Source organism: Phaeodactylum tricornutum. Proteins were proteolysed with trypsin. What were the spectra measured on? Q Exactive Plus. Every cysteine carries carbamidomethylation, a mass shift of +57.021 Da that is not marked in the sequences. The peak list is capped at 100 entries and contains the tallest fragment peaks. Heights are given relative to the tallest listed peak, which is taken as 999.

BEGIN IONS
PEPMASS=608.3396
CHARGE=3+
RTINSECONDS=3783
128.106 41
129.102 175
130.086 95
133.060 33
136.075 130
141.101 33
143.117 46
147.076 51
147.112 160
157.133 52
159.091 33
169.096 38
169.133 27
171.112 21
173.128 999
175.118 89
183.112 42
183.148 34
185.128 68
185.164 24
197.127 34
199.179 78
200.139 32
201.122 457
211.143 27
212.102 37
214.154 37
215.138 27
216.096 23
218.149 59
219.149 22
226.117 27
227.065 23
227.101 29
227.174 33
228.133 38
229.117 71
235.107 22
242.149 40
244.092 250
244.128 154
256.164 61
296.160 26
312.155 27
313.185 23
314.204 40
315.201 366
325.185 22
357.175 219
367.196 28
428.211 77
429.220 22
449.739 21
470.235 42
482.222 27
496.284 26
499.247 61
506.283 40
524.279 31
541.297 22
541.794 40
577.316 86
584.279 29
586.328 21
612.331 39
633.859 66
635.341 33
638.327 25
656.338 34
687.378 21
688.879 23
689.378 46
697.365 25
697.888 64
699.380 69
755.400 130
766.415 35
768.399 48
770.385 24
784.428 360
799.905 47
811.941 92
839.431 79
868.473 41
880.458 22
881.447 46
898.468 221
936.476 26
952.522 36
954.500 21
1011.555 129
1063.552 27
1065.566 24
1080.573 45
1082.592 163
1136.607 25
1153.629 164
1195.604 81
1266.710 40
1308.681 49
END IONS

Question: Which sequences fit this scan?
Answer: SLIDQLAALNPTRDPAK
Confidence: very strong, 99%
Next best: none in contention

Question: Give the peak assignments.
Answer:
129.10,y1-H2O
130.09,y1-NH3
141.10,int. PA-CO
147.11,y1
157.13,int. LA-CO
169.10,int. PA
173.13,a2
183.11,b2-H2O
185.13,int. LA
199.18,int. LI-CO
200.14,y2-H2O
201.12,b2
212.10,int. NP
214.15,int. QL-CO
216.10,int. DQ-CO
218.15,y2
227.17,int. LI
228.13,int. LN
229.12,int. ID
242.15,int. QL
244.09,int. DQ
256.16,int. LAA
313.19,int. QLA
314.20,b3
315.20,y3
325.19,int. LNP
357.18,int. IDQ
428.21,int. DQLA
449.74,y8²⁺
470.24,int. PTRD
506.28,y9²⁺
541.79,y10²⁺
577.32,y11²⁺
586.33,y5
633.86,y12²⁺
638.33,int. PTRDPA
687.38,y6
688.88,b13-NH3²⁺
689.38,y13-NH3²⁺
697.89,y13²⁺
755.40,y14²⁺
766.42,y7-H2O
784.43,y7
811.94,y15²⁺
880.46,y8-H2O
881.45,y8-NH3
898.47,y8
1011.56,y9
1065.57,y10-NH3
1082.59,y10
1136.61,y11-NH3
1153.63,y11
1266.71,y12

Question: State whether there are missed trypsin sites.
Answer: 1 in total, after R13.

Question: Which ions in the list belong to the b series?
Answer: b2 and b3.

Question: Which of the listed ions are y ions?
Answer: y1, y2, y3, y5, y6, y7, y8, y9, y10, y11, y12, y13, y14 and y15.

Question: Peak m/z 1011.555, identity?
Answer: Identity of m/z 1011.555: y9 - the last 9 residues (LNPTRDPAK), charge 1+.